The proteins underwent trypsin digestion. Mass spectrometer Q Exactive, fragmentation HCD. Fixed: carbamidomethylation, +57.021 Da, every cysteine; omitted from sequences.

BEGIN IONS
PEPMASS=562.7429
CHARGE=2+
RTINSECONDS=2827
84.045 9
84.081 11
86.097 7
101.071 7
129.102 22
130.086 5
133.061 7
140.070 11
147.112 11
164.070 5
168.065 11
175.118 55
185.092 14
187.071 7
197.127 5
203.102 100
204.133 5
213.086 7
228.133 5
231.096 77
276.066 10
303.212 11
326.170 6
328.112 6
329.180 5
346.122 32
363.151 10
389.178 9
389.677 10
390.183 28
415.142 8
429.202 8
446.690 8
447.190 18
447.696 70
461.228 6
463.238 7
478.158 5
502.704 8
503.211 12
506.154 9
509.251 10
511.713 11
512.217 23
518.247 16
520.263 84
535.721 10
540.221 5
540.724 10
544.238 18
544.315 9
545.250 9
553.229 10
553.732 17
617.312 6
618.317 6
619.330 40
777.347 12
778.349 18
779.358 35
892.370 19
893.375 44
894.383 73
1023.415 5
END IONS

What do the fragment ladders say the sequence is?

Given a precursor m/z of 562.7429 and a charge of 2+, the neutral mass equals 1123.471 Da.

y series, read from the C-terminus, beginning at water plus a proton (19.018):
y1 175.118: +156.100 = R
y2 303.212: +128.094 = K
y3 463.238: +160.026 = C(+57.02)
y4 520.263: +57.025 = G
y5 619.330: +99.067 = V
y6 779.358: +160.028 = C(+57.02)
y7 894.383: +115.025 = D
y8 1023.415: +129.032 = E
Intact peptide (MH+) less the final y ion: 101.06 = T

Stepping through the b ions from the N-terminus, beginning from a proton (1.007):
b2 231.096: +230.089 = tentatively E + T, order unknown
b3 346.122: +115.026 = D
b4 506.154: +160.032 = C(+57.02)

TEDCVGCKR matches; calculated mass 1123.475 Da.

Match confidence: very high, 99%
Marked peaks:
m/z 203.102: a2
m/z 520.263: y4
m/z 231.096: b2
m/z 894.383: y7
m/z 447.696: y7^2
m/z 175.118: y1
m/z 619.330: y5
m/z 779.358: y6
m/z 346.122: b3
m/z 390.183: y6^2
m/z 512.217: y8^2
m/z 553.732: precursor-18^2
m/z 503.211: y8-18^2
m/z 84.081: immonium K-17
m/z 303.212: y2
m/z 506.154: b4
m/z 84.045: immonium E-18
m/z 463.238: y3
m/z 213.086: b2-18
m/z 328.112: b3-18
m/z 1023.415: y8
m/z 478.158: a4